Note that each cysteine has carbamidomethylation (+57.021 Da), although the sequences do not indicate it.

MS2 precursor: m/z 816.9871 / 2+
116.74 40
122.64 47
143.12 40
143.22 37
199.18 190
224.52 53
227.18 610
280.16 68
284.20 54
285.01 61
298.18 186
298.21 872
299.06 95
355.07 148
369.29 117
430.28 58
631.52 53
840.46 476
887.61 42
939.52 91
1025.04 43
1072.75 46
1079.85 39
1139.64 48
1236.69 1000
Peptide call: ILAVPTVVPSPEGVVR (90%)
Mass error: -0.9 ppm
Matched intensity: 81%
Bonds covered: 7 of 15
Neutral mass: 1631.960 Da
Residues the ladder does not order: T6-V7, P9-E12, G13-R16
Peak identities:
199.18 a2+
227.18 b2+
280.16 int. VPT-H2O
284.20 int. LAV
298.18 int. VPT
298.21 b3+
430.28 y4+
840.46 y8+
939.52 y9+
1139.64 y11+
1236.69 y12+

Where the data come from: Source organism: Verticillium dahliae JR2. Experimental condition: strain: JR2; material: mycelium; medium: potato dextrose medium; time: 5 days growth; extract: GFP-Trap pull-down eluate. Proteolysis: trypsin. Instrument | Q Exactive HF. Fragment peaks have been charge-reduced to 1+ wherever their charge could be determined.